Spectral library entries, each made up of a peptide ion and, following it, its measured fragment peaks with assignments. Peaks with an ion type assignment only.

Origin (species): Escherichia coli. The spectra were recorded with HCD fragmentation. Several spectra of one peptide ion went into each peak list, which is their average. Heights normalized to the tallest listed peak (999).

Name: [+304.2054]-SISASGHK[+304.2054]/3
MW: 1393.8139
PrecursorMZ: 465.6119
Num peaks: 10
110.072 999 H immonium
294.692 211 y(2)++
305.211 152 tag ion
366.719 85 y(4)++
392.243 194 b(1)+
451.318 377 y(1)+
505.330 105 b(2)+
574.349 84 b(3)-H2O+
592.360 88 b(3)+
663.398 72 b(4)+
How sure: 99%

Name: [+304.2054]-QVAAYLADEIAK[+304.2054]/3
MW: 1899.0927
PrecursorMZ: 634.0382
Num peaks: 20
102.056 183 E immonium
136.076 999 Y immonium
185.129 66 internal-LA
187.072 117 internal-AD
245.078 191 internal-DE
300.156 105 internal-LAD
305.210 156 tag ion
316.115 68 internal-ADE
433.269 312 b(1)+
451.317 611 y(1)+
522.354 736 y(2)+
532.339 227 b(2)+
603.376 296 b(3)+
674.413 750 b(4)+
809.481 73 a(5)+
837.477 597 b(5)+
879.507 78 y(5)+
950.557 196 b(6)+
1136.625 92 b(8)+
1265.663 77 b(9)+
How sure: 99%

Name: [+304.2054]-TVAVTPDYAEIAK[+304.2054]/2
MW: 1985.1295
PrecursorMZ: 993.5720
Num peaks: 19
136.076 181 Y immonium
305.211 386 tag ion
406.260 760 b(1)+
451.317 727 y(1)+
477.333 146 a(2)+
487.318 244 b(2)-H2O+
505.329 615 b(2)+
522.355 458 y(2)+
576.231 156 internal-PDYAE
576.367 999 b(3)+
635.440 227 y(3)+
675.436 774 b(4)+
758.473 229 b(5)-H2O+
776.484 559 b(5)+
988.569 184 b(7)+
998.583 179 y(6)+
1210.664 393 y(8)+
1311.703 234 y(9)+
1351.703 147 b(10)+
How sure: 99%